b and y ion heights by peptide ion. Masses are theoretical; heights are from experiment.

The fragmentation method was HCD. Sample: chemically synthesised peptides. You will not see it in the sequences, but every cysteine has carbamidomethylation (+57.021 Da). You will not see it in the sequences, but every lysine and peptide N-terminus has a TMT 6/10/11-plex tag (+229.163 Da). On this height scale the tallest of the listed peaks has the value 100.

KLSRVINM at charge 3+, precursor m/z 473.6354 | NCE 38
150.0583 / 100.0 [y_1], 264.1013 / 53.8 [y_2], 294.2177 / 69.2 [b_1^2+], 350.7597 / 92.3 [b_2^2+], 394.2757 / 92.3 [b_3^2+], 472.3263 / 46.1 [b_4^2+], 521.8605 / 46.1 [b_5^2+], 578.4025 / 23.1 [b_6^2+]
587.4281 / 15.4 [b_1], 635.4240 / 30.8 [b_7^2+], 719.3868 / 23.1 [y_6], 832.4709 / 46.1 [y_7]

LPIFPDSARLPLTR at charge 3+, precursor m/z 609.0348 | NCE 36
175.1190 / 29.0 [y_1], 243.6554 / 1.0 [y_4^2+], 276.1666 / 2.0 [y_2], 343.2543 / 61.0 [b_1], 413.7665 / 2.0 [y_7^2+], 440.3070 / 4.0 [b_2], 457.2825 / 100.0 [y_8^2+], 486.3035 / 15.0 [y_4]
553.3911 / 30.0 [b_3], 563.3224 / 7.0 [y_10^2+], 599.3875 / 11.0 [y_5], 613.8584 / 6.0 [b_9^2+], 636.8566 / 8.0 [y_11^2+], 670.4004 / 2.0 [b_10^2+], 693.3986 / 3.0 [y_12^2+], 700.4595 / 21.0 [b_4]
741.9250 / 88.0 [y_13^2+], 775.4688 / 4.0 [b_12^2+], 825.9927 / 7.0 [b_13^2+], 912.5392 / 17.0 [b_6], 913.5578 / 10.0 [y_8], 1125.6375 / 3.0 [y_10]

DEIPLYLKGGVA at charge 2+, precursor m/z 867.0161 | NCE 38
345.1971 / 39.0 [b_1], 474.2397 / 100.0 [b_2], 587.3238 / 39.0 [b_3], 660.4242 / 17.0 [y_5], 684.3766 / 6.0 [b_4], 715.9366 / 6.0 [b_8^2+], 744.4473 / 2.0 [b_9^2+], 772.9581 / 6.0 [b_10^2+]
773.5082 / 10.0 [y_6], 797.4606 / 11.0 [b_5], 822.4922 / 3.0 [b_11^2+], 936.5716 / 7.0 [y_7], 960.5240 / 9.0 [b_6], 1049.6556 / 2.0 [y_8], 1073.6080 / 4.0 [b_7], 1146.7084 / 18.0 [y_9]
1388.8351 / 1.0 [y_11]

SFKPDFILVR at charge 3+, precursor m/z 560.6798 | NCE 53
175.1190 / 86.0 [y_1], 274.1874 / 10.0 [y_2], 317.2022 / 37.0 [b_1], 387.2714 / 10.0 [y_3], 411.2679 / 23.0 [b_3^2+], 464.2707 / 15.0 [b_2], 500.3555 / 4.0 [y_4], 517.3077 / 100.0 [b_5^2+]
590.8420 / 5.0 [b_6^2+], 647.4239 / 33.0 [y_5], 762.4509 / 2.0 [y_6], 859.5036 / 7.0 [y_7], 1033.6083 / 1.0 [b_5]

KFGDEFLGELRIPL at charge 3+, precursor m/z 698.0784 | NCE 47
229.1547 / 56.0 [y_2], 294.2177 / 11.0 [b_1^2+], 342.2387 / 3.0 [y_3], 367.7519 / 5.0 [b_2^2+], 396.2626 / 4.0 [b_3^2+], 453.7761 / 100.0 [b_4^2+], 498.3398 / 12.0 [y_4], 518.2974 / 60.0 [b_5^2+]
587.4281 / 9.0 [b_1], 591.8316 / 36.0 [b_6^2+], 611.4239 / 23.0 [y_5], 648.3737 / 11.0 [b_7^2+], 676.8843 / 20.0 [b_8^2+], 740.4665 / 2.0 [y_6], 741.4056 / 10.0 [b_9^2+], 797.4880 / 14.0 [y_7]
797.9477 / 2.0 [b_10^2+], 906.5449 / 10.0 [b_4], 910.5720 / 4.0 [y_8], 1035.5875 / 6.0 [b_5], 1057.6405 / 4.0 [y_9], 1182.6559 / 3.0 [b_6], 1186.6830 / 8.0 [y_10]

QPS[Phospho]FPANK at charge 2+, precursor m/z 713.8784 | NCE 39
329.7079 / 7.0 [y_4^2+], 358.2288 / 100.0 [b_1], 376.2757 / 27.0 [y_1], 455.2816 / 3.0 [b_2], 490.3187 / 15.0 [y_2], 561.3558 / 6.0 [y_3], 658.4086 / 47.0 [y_4], 805.4769 / 9.0 [y_5]

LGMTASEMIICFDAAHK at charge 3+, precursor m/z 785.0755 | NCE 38
257.1710 / 28.0 [y_2^2+], 292.6895 / 11.0 [y_3^2+], 328.2081 / 8.0 [y_4^2+], 343.2543 / 11.0 [b_1], 376.2757 / 80.0 [y_1], 385.7216 / 10.0 [y_5^2+], 400.2757 / 5.0 [b_2], 459.2558 / 7.0 [y_6^2+]
513.3347 / 64.0 [y_2], 531.3162 / 10.0 [b_3], 539.2711 / 12.0 [y_7^2+], 584.3718 / 31.0 [y_3], 595.8131 / 4.0 [y_8^2+], 632.3639 / 17.0 [b_4], 655.4089 / 39.0 [y_4], 703.4010 / 26.0 [b_5]
770.4358 / 36.0 [y_5], 790.4330 / 20.0 [b_6], 917.5042 / 25.0 [y_6], 919.4756 / 100.0 [b_7], 1050.5161 / 74.0 [b_8], 1077.5349 / 26.0 [y_7], 1163.6002 / 29.0 [b_9], 1190.6189 / 13.0 [y_8]
1276.6842 / 8.0 [b_10]

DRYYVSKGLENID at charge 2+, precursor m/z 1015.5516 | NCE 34
247.1288 / 1.0 [y_2], 345.1971 / 16.0 [b_1], 501.2982 / 12.0 [b_2], 664.3616 / 3.0 [b_3], 685.8953 / 20.0 [b_7^2+], 714.4060 / 18.0 [b_8^2+], 770.9481 / 22.0 [b_9^2+], 835.4693 / 55.0 [b_10^2+]
843.4567 / 47.0 [y_12^2+], 892.4908 / 100.0 [b_11^2+], 926.4933 / 14.0 [b_5], 949.0328 / 35.0 [b_12^2+], 1013.5254 / 4.0 [b_6], 1017.5778 / 4.0 [y_7], 1104.6099 / 9.0 [y_8], 1203.6782 / 4.0 [y_9]
1366.7416 / 3.0 [y_10], 1529.8049 / 5.0 [y_11], 1685.9060 / 2.0 [y_12]

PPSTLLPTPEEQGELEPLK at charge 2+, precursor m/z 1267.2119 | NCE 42
327.2230 / 5.0 [b_1], 376.2757 / 70.0 [y_1], 489.3598 / 11.0 [y_2], 511.3078 / 17.0 [b_3], 586.4125 / 100.0 [y_3], 612.3555 / 72.0 [b_4], 715.4551 / 11.0 [y_4], 725.4395 / 70.0 [b_5]
828.5392 / 6.0 [y_5], 838.5236 / 42.0 [b_6], 935.5764 / 2.0 [b_7], 957.5818 / 1.0 [y_6], 1014.6033 / 4.0 [y_7], 1036.6240 / 9.0 [b_8], 1142.6619 / 2.0 [y_8], 1262.7194 / 1.0 [b_10]
1497.7998 / 2.0 [y_11], 1695.9003 / 1.0 [y_13]

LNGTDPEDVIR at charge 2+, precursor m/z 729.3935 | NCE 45
175.1190 / 81.0 [y_1], 288.2030 / 12.0 [y_2], 343.2543 / 30.0 [b_1], 387.2714 / 75.0 [y_3], 457.2972 / 16.0 [b_2], 502.2984 / 22.0 [y_4], 514.3187 / 8.0 [b_3], 615.3663 / 11.0 [b_4]
631.3409 / 2.0 [y_5], 728.3937 / 100.0 [y_6], 730.3933 / 59.0 [b_5], 956.4886 / 2.0 [b_7], 1001.4898 / 1.0 [y_9], 1071.5156 / 11.0 [b_8], 1115.5327 / 1.0 [y_10]

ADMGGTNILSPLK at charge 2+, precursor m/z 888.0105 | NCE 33
301.2073 / 19.0 [b_1], 376.2757 / 100.0 [y_1], 416.2343 / 63.0 [b_2], 547.2748 / 19.0 [b_3], 586.4125 / 96.0 [y_3], 604.2962 / 11.0 [b_4], 661.3177 / 8.0 [b_5], 673.4446 / 64.0 [y_4]
762.3654 / 11.0 [b_6], 786.5287 / 32.0 [y_5], 876.4083 / 35.0 [b_7], 899.6127 / 12.0 [y_6], 989.4924 / 33.0 [b_8], 1013.6556 / 6.0 [y_7], 1102.5764 / 33.0 [b_9], 1114.7034 / 3.0 [y_8]
1189.6084 / 29.0 [b_10], 1228.7462 / 7.0 [y_10], 1359.7867 / 11.0 [y_11], 1399.7452 / 8.0 [b_12], 1474.8137 / 7.0 [y_12]